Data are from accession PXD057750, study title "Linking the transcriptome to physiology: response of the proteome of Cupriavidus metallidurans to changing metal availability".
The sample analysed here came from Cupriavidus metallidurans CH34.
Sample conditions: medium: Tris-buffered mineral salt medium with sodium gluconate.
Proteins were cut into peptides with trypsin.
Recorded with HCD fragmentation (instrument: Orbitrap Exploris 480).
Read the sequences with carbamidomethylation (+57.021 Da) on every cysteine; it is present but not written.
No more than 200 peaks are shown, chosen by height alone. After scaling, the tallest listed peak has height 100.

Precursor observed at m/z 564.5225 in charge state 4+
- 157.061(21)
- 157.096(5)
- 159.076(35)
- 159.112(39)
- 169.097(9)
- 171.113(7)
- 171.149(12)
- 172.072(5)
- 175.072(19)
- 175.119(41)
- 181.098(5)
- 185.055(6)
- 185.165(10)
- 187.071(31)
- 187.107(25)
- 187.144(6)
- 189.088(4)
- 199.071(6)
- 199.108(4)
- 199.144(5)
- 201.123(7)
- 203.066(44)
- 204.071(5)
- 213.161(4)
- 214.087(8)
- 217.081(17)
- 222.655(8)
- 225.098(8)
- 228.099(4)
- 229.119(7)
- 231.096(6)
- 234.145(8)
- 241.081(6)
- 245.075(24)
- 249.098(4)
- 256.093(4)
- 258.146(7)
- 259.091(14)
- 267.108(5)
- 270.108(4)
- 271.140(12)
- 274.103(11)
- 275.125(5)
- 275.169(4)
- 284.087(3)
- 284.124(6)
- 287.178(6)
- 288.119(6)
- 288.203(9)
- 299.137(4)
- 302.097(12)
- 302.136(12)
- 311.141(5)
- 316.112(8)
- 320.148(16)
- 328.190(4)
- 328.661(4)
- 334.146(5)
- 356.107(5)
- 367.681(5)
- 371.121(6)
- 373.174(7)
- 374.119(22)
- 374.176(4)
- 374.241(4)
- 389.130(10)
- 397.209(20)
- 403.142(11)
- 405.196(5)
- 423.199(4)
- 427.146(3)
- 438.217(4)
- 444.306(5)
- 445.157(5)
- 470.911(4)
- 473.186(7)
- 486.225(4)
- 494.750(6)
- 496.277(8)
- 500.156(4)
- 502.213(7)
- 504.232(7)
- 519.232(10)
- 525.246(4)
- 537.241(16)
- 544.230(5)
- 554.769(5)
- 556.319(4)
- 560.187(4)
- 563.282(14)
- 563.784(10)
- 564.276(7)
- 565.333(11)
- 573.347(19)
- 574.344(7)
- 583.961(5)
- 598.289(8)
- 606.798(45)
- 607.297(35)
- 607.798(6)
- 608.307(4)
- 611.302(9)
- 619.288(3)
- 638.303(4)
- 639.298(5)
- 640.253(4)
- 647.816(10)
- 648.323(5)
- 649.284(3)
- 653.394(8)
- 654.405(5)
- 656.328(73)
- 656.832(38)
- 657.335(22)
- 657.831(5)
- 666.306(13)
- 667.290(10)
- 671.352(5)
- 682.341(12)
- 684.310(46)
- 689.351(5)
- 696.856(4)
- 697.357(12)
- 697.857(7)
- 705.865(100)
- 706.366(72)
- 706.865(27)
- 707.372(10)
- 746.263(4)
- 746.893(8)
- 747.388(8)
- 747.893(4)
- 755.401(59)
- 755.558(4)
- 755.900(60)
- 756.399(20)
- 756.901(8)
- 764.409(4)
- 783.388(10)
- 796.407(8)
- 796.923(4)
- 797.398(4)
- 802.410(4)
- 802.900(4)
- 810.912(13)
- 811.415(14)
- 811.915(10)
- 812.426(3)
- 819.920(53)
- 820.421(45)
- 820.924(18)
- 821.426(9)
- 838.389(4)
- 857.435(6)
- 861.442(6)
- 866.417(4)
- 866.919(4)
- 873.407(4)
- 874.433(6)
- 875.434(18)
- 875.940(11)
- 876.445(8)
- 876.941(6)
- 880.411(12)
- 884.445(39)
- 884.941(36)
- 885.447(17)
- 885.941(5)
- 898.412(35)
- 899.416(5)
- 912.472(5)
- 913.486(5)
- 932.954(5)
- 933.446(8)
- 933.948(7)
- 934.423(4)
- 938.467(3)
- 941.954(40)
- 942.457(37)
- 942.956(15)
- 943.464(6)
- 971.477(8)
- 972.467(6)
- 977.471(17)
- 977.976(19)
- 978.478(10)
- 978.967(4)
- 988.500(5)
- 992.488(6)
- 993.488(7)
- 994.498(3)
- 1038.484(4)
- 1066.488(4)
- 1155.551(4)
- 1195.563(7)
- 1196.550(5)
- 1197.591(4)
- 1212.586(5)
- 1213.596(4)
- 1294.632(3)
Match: VSDADEEVVVSHNWDELRR [0.99]
Calculated monoisotopic mass: 2254.0614 Da | Mass error: -0.2 ppm | Backbone bonds with an ion: 13 of 18 | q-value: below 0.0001 | Source protein: L-aspartate oxidase (nadB, Q1LJD1) | Protein's organism: Cupriavidus metallidurans | Order not shown by the fragments: V1-S2, S11-H12, N13-D15, L17-R18
Peak identities:
y1	175.119
y3	444.306
y3++	222.655
y4	573.347
y4++	287.178
y7	988.500
y7++	494.750
y9	1212.586
y9++	606.798
y10++	656.328
y11++	705.865
y11+++	470.911
y12++	755.401
y13++	819.920
y14++	884.445
y15++	941.954
y16++	977.471
b2	187.107
b3	302.136
b4	373.174
y4-NH3	556.319
y5-NH3	671.352
y6-NH3	857.435
y7-NH3	971.477
y8-NH3++	554.769
y9-NH3	1195.563
y9-NH3++	598.289
y10-NH3	1294.632
y10-NH3++	647.816
y11-H2O++	696.856
y11-NH3++	697.357
y12-NH3++	746.893
y13-H2O++	810.912
y13-NH3++	811.415
y14-H2O++	875.434
y15-H2O++	932.954
y15-NH3++	933.446
b2-H2O	169.097
b3-H2O	284.124
a2	159.112
int. DA-CO	159.076
int. VV-CO	171.149
int. SD-CO	175.072
int. SD-H2O	185.055
int. DA	187.071
int. VV	199.144
int. EV-CO	201.123
int. SD	203.066
int. DE-CO	217.081
int. SH	225.098
int. EV	229.119
int. EE-CO	231.096
int. EE-H2O	241.081
int. DE	245.075
int. SDA-H2O	256.093
int. EE	259.091
int. SDA	274.103
int. DAD	302.097
int. ADE	316.112
int. DEE-H2O	356.107
int. DEE	374.119
int. SDAD	389.130
int. ADEE	445.157
int. DEEV	473.186
int. SD iso1	204.071
y9++ iso1	607.297
y9++ iso2	607.798
y10-NH3++ iso1	648.323
y10++ iso1	656.832
y10++ iso2	657.335
y10++ iso3	657.831
y11-NH3++ iso1	697.857
y11++ iso1	706.366
y11++ iso2	706.865
y11++ iso3	707.372
y12-NH3++ iso1	747.388
y12-NH3++ iso2	747.893
y12++ iso1	755.900
y12++ iso2	756.399
y12++ iso3	756.901
y13-NH3++ iso1	811.915
y13++ iso1	820.421
y13++ iso2	820.924
y13++ iso3	821.426
y14-H2O++ iso1	875.940
y14-H2O++ iso2	876.445
y14-H2O++ iso3	876.941
y14++ iso1	884.941
y14++ iso2	885.447
y14++ iso3	885.941
y15-NH3++ iso1	933.948
y15++ iso1	942.457
y15++ iso2	942.956
y15++ iso3	943.464
y16++ iso1	977.976
y16++ iso2	978.478
y9 iso1	1213.596